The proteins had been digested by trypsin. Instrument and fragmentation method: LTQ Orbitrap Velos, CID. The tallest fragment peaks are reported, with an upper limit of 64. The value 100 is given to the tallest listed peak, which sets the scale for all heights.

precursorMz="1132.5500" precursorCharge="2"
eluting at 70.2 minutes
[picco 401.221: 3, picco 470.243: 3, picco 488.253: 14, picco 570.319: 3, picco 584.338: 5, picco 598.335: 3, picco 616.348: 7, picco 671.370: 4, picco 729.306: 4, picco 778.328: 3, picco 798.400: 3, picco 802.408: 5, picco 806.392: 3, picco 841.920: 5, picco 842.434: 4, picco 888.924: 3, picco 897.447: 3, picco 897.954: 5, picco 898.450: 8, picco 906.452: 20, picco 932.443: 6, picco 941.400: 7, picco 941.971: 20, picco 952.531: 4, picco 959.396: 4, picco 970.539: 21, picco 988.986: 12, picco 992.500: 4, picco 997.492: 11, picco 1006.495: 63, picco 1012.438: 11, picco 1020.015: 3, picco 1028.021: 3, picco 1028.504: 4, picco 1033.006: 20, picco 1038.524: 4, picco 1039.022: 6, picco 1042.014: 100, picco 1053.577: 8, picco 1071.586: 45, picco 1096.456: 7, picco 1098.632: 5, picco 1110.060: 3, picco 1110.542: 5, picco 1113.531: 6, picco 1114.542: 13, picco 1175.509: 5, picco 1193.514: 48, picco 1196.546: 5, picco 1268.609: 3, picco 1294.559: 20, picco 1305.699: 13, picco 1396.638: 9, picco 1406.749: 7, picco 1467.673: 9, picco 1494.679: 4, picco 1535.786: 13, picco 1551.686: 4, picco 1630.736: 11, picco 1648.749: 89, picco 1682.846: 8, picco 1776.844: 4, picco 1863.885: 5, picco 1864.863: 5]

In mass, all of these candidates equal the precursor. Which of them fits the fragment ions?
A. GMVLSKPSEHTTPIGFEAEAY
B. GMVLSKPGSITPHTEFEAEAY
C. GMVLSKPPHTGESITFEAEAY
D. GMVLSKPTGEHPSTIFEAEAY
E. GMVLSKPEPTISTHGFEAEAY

Chosen: B (GMVLSKPGSITPHTEFEAEAY).

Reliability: 99%
Annotation: 1042.014 b20^2; 1648.749 y15; 1006.495 b19^2; 1193.514 y10; 1071.586 b11; 970.539 b10; 906.452 b17^2; 1033.006 b20-H2O^2; 1294.559 y11; 941.971 b18^2; 488.253 b5; 1535.786 b15; 1305.699 b13; 988.986 y18^2; 997.492 b19-H2O^2; 1630.736 y15-H2O; 1053.577 b11-H2O; 898.450 b17-H2O^2+2i; 1682.846 b16; 1096.456 y9; 616.348 b6; 1406.749 b14; 941.400 y8-H2O; 932.443 y17^2; 1039.022 y19^2+i; 1175.509 y10-H2O; 897.954 b17-H2O^2+i; 1863.885 y17; 952.531 b10-H2O; 1038.524 y19^2; 959.396 y8; 1494.679 y13; 729.306 y6; 1551.686 y14; 1776.844 y16; 401.221 b4; 470.243 b5-H2O; 897.447 b17-H2O^2; 888.924 y16^2; 598.335 b6-H2O